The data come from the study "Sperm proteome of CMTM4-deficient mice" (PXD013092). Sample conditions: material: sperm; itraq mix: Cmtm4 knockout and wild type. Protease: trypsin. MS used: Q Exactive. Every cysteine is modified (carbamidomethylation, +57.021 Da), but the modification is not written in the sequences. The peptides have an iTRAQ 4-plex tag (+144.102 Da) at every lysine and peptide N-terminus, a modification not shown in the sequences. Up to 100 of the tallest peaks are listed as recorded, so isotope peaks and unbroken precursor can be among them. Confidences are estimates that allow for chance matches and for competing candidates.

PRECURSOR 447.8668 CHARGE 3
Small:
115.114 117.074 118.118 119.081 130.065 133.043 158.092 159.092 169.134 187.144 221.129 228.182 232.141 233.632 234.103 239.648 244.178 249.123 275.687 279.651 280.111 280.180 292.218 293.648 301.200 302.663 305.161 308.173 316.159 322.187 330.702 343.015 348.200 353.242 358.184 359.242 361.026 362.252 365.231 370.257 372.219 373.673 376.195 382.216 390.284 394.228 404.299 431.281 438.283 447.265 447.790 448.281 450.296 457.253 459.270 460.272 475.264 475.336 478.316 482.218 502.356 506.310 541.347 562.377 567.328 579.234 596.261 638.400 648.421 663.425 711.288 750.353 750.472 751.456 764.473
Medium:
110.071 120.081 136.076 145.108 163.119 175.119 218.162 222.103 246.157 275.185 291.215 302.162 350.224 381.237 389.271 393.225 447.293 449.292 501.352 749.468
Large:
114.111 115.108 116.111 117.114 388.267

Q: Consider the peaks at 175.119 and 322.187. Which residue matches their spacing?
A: The residue mass of phenylalanine (F) is 147.068, which matches the gap of 147.068.

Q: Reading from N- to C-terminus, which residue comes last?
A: Residue: arginine (R).

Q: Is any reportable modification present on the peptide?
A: The answer is no.

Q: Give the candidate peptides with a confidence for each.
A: YWHDNCFR (0.99)

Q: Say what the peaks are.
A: 175.12 [y1 +R], 322.19 [y2 +F], 482.22 [y3 +C], 596.26 [y4 +N], 711.29 [y5 +D], 308.17 [b1 +Y], 316.16 [b3^2 +WH], 373.67 [b4^2 +D], 158.09 [y1-NH3], 305.16 [y2-NH3], 579.23 [y4-NH3], 280.18 [a1], 110.07 [H immonium], 120.08 [F immonium], 133.04 [C(cam) immonium], 136.08 [Y immonium], 159.09 [W immonium], 145.11 [whole tag], 114.11 [reporter ion], 115.11 [reporter ion], 115.11 [reporter ion], 116.11 [reporter ion], 117.11 [reporter ion], 118.12 [reporter ion 13C]

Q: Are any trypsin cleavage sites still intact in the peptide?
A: Missed cleavages: none.